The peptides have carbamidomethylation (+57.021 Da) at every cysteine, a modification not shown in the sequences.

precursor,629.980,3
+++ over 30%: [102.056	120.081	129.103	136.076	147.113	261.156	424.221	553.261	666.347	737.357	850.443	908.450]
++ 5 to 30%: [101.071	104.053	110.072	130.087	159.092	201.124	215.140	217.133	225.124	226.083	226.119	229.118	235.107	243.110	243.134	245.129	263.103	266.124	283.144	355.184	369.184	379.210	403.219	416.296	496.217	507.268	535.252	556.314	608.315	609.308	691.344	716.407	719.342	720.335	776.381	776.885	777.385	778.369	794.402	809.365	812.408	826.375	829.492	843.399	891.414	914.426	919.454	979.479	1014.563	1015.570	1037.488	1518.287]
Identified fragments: y1+ +K = 147.113 | y2+ +N = 261.156 | y3+ +Y = 424.221 | y4+ +E = 553.261 | y5+ +L = 666.347 | y6+ +Q = 794.402 | y7+ +N = 908.450 | y8+ +E = 1037.488 | b3+ +LQH = 379.210 | b4+ +Q = 507.268 | b5+ +T = 608.315 | b6+ +E = 737.357 | b6++ = 369.184 | b7+ +L = 850.443 | b8+ +E = 979.479 | y1-H2O+ = 129.103 | y1-NH3+ = 130.087 | y4-H2O+ = 535.252 | y6-NH3+ = 777.385 | y7-NH3+ = 891.414 | b2-NH3+ = 225.124 | b4-H2O++ = 245.129 | b6-H2O+ = 719.342 | b6-NH3+ = 720.335 | internal-EL-CO = 215.140 | internal-NQ = 243.110 | internal-EL = 243.134 | internal-QH = 266.124 | internal-HQTE = 496.217 | imm Q = 101.071 | imm E = 102.056 | imm H = 110.072 | imm Y = 136.076
Best candidate: LQHQTELENQLEYNK with an M+1 precursor
Reliability: fairly confident
PTMs: none
Elemental formula: C81H127N23O29
Intensity explained: 68%
Cleavages seen: 12 of 14
Organism: Homo sapiens
Observed mass: 1886.918 Da (M+1 peak)

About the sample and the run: organism=Homo sapiens. Proteins were subjected to digestion with trypsin. Fragmentation type: HCD.